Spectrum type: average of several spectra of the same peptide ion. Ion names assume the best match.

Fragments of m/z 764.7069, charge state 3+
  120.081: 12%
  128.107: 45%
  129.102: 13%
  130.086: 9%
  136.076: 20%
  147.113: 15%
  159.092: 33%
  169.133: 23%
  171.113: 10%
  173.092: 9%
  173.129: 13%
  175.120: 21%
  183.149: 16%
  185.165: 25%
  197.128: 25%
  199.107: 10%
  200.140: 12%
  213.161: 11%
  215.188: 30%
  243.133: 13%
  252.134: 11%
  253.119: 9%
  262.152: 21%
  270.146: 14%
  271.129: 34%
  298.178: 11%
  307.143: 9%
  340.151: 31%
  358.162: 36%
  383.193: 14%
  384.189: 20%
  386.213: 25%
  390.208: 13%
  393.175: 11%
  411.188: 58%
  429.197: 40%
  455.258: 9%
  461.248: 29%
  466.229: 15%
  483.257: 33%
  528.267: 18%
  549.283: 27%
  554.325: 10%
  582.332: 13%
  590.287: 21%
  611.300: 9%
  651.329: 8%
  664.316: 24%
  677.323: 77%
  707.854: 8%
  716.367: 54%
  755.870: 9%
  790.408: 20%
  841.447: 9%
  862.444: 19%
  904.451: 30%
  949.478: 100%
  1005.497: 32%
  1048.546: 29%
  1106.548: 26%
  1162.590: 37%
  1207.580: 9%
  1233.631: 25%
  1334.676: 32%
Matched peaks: 175.120 = y(1) +R | 262.152 = y(2) +S | 390.208 = y(3) +Q | 461.248 = y(4) +A | 590.287 = y(5) +E | 677.323 = y(6) +S | 790.408 = y(7) +L | 904.451 = y(8) +N | 1005.497 = y(9) +T | 1106.548 = y(10) +T
Interpretation: LDS(+43.01)AVTNLNNTTTNLSEAQSR
Conf.: very strong
Formula: C91H154N30O39
Monoisotopic mass: 2291.0989 Da
Matched intensity: 20%
Bonds covered: 10 of 20
Protein: Flagellin (fliC, P04949)
Location: 435-455
Protein's organism: Escherichia coli

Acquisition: The specimen is from Escherichia coli. Fragmentation by HCD.